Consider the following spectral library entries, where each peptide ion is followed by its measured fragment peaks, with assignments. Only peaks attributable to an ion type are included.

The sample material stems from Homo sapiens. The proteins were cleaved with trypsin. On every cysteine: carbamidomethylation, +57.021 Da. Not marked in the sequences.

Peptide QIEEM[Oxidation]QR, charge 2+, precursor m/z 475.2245
m/z = 158.09 i = 14 label = y1-NH3
m/z = 175.12 i = 70 label = y1
m/z = 214.16 i = 39 label = a2
m/z = 224.14 i = 15 label = b2-H2O
m/z = 225.12 i = 12 label = b2-NH3
m/z = 286.15 i = 9 label = y2-NH3
m/z = 386.22 i = 15 label = y3-CH4SO
m/z = 450.21 i = 26 label = y3
m/z = 515.26 i = 32 label = y4-CH4SO
m/z = 561.25 i = 7 label = y4-H2O
m/z = 579.26 i = 42 label = y4
m/z = 644.30 i = 100 label = y5-CH4SO
m/z = 690.28 i = 21 label = y5-H2O
m/z = 708.30 i = 98 label = y5
m/z = 757.38 i = 13 label = y6-CH4SO
m/z = 821.39 i = 20 label = y6
Conf.: 99%

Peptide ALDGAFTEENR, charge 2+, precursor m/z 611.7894
m/z = 120.08 i = 7 label = imm(F)
m/z = 145.06 i = 3 label = internal DG-CO
m/z = 157.13 i = 58 label = a2
m/z = 173.06 i = 7 label = internal DG
m/z = 175.12 i = 4 label = y1
m/z = 185.13 i = 13 label = b2
m/z = 191.12 i = 2 label = internal AF-CO
m/z = 201.12 i = 3 label = internal LD-CO
m/z = 216.10 i = 3 label = internal EN-CO
m/z = 219.11 i = 2 label = internal AF
m/z = 229.12 i = 2 label = internal LD
m/z = 231.10 i = 1 label = internal TE
m/z = 244.09 i = 10 label = internal EN
m/z = 272.13 i = 2 label = y2-NH3
m/z = 289.16 i = 6 label = y2
m/z = 418.20 i = 6 label = y3
m/z = 510.72 i = 1 label = y9-H2O++
m/z = 547.25 i = 9 label = y4
m/z = 630.29 i = 2 label = y5-H2O
m/z = 631.27 i = 1 label = y5-NH3
m/z = 648.29 i = 33 label = y5
m/z = 777.35 i = 2 label = y6-H2O
m/z = 778.34 i = 2 label = y6-NH3
m/z = 795.36 i = 36 label = y6
m/z = 866.40 i = 13 label = y7
m/z = 923.42 i = 24 label = y8
m/z = 1020.44 i = 4 label = y9-H2O
m/z = 1021.43 i = 10 label = y9-NH3
m/z = 1038.45 i = 100 label = y9
m/z = 1151.53 i = 3 label = y10
Conf.: 99%

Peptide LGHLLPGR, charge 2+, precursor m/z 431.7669
m/z = 143.12 i = 9 label = a2
m/z = 171.11 i = 4 label = b2
m/z = 175.12 i = 24 label = y1
m/z = 280.18 i = 5 label = a3
m/z = 290.16 i = 7 label = b3-H2O
m/z = 308.17 i = 49 label = b3
m/z = 312.17 i = 13 label = y3-NH3
m/z = 329.19 i = 39 label = y3
m/z = 421.26 i = 10 label = b4
m/z = 442.28 i = 67 label = y4
m/z = 534.34 i = 5 label = b5
m/z = 555.36 i = 100 label = y5
m/z = 692.42 i = 64 label = y6
m/z = 749.44 i = 27 label = y7
Conf.: 99%

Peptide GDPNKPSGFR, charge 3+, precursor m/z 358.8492
m/z = 145.06 i = 18 label = a2
m/z = 158.09 i = 10 label = y1-NH3
m/z = 173.06 i = 19 label = b2
m/z = 175.12 i = 53 label = y1
m/z = 379.21 i = 7 label = y3
m/z = 466.24 i = 9 label = y4
m/z = 563.29 i = 100 label = y5
m/z = 691.38 i = 17 label = y6
m/z = 805.43 i = 13 label = y7
m/z = 902.49 i = 35 label = y8
Conf.: 99%

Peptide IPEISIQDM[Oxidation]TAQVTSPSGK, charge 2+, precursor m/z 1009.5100
m/z = 129.10 i = 42 label = y1-H2O
m/z = 147.11 i = 20 label = y1
m/z = 204.13 i = 23 label = y2
m/z = 211.14 i = 30 label = b2
m/z = 340.19 i = 100 label = b3
m/z = 388.22 i = 75 label = y4
m/z = 475.25 i = 45 label = y5
m/z = 522.29 i = 34 label = b5-H2O
m/z = 540.31 i = 23 label = b5
m/z = 576.30 i = 24 label = y6
m/z = 896.48 i = 27 label = b8
m/z = 1565.75 i = 32 label = y15
Conf.: 99%